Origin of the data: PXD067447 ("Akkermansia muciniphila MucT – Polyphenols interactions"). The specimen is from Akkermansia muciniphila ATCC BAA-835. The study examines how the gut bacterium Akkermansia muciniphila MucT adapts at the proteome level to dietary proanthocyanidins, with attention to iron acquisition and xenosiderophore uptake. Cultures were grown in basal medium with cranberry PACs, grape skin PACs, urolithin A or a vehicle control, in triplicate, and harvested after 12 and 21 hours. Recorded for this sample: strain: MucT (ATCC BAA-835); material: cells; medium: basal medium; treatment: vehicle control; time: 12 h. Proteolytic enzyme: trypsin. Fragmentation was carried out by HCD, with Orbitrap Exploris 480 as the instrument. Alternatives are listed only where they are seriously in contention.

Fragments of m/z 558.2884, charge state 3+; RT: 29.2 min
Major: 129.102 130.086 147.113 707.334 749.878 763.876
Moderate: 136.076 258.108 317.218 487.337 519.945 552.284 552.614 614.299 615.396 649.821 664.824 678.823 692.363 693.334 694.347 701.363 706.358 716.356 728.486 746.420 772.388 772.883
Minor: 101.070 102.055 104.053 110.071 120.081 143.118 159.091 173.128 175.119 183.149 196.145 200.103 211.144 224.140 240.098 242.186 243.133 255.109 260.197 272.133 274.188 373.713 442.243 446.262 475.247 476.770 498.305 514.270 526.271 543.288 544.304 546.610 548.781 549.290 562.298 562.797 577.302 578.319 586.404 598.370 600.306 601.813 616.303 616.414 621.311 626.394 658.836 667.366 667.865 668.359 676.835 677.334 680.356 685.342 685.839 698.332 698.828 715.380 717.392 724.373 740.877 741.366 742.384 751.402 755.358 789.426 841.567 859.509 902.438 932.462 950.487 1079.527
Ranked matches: {"DRGLTYSRFMEGLK": "very high"}
Modifications: none
Monoisotopic mass: 1671.8403 Da
Explained intensity: 53%
From protein: Large ribosomal subunit protein bL20 (rplT, B2ULJ1)
Location: 71-84
Taxon: Akkermansia muciniphila
Neutral mass: 1671.843 Da
Residues the ladder does not order: G3-L4, S7-R8
Fragment assignments:
ion	m/z
y1	147.113
y2	260.197
y3	317.218
y4	446.262
y5	577.302
y6	724.373
y12²⁺	701.363
y13³⁺	519.945
b2	272.133
b4	442.243
b5	543.288
b6	706.358
b8²⁺	475.247
b9²⁺	548.781
b10²⁺	614.299
b11²⁺	678.823
b12²⁺	707.334
b13²⁺	763.876
y1-H2O	129.102
y1-NH3	130.086
y2-H2O	242.186
y12-H2O²⁺	692.363
b2-NH3	255.109
b8-NH3	932.462
b9-NH3	1079.527
b12-H2O²⁺	698.332
b13-NH3²⁺	755.358
precursor-H2O³⁺	552.284
precursor-NH3³⁺	552.614
immonium E	102.055
immonium M	104.053
immonium F	120.081
immonium Y	136.076
Likely also present: RLLDKTTMENNALIQALKR (4+, m/z 557.82): y1 175.119, y4 487.337, b4 498.305, y5 615.396, y7 841.567